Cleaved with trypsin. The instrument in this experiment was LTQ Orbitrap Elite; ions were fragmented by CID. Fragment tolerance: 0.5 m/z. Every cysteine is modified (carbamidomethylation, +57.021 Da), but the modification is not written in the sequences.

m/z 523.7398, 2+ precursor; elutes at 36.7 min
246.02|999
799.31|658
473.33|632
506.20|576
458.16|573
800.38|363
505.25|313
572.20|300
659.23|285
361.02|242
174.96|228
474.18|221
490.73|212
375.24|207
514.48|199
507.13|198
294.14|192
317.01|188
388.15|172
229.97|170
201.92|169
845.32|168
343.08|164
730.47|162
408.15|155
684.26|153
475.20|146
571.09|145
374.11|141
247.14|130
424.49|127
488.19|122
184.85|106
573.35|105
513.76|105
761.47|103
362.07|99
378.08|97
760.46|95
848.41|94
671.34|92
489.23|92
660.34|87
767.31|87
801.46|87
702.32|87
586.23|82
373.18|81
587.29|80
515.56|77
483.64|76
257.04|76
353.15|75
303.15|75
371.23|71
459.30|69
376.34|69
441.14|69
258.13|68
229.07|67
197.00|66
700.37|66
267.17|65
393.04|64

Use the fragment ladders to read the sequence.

A neutral mass of 1045.465 Da follows from the precursor at m/z 523.7398 with charge 2+.

y series from the C-terminal end, starting value H2O + H+ (19.018):
y1 174.96: +155.94 = R
y2 361.02: +186.06 = W
y3 458.16: +97.14 = P
y4 572.20: +114.04 = N
y5 659.23: +87.03 = S
y? 845.32: +186.09 = possibly W, or A + D, or E + G, or S + V
Last y ion to MH+: 201.15 = possibly N + S

Take a proton (1.007) as the start and read the b series from the N-terminus:
b2 201.92: +200.91 = possibly N + S
b3 317.01: +115.09 = D
b4 388.15: +71.14 = A

These steps get as far as [200.91 Da]DASNPWR, leaving the gaps open.

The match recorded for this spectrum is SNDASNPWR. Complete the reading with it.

200.91 = SN (calculated 201.075)
Whole peptide: calculated 1045.458 Da, measured 1045.465.

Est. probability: 99%
Interpreted peaks:
174.96 → y1
201.92 → b2
317.01 → b3
343.08 → y2-H2O
361.02 → y2
388.15 → b4
441.14 → y3-NH3
458.16 → y3
459.30 → y3 iso1
571.09 → b6-H2O
572.20 → y4
573.35 → y4 iso1
659.23 → y5
660.34 → y5 iso1
845.32 → y7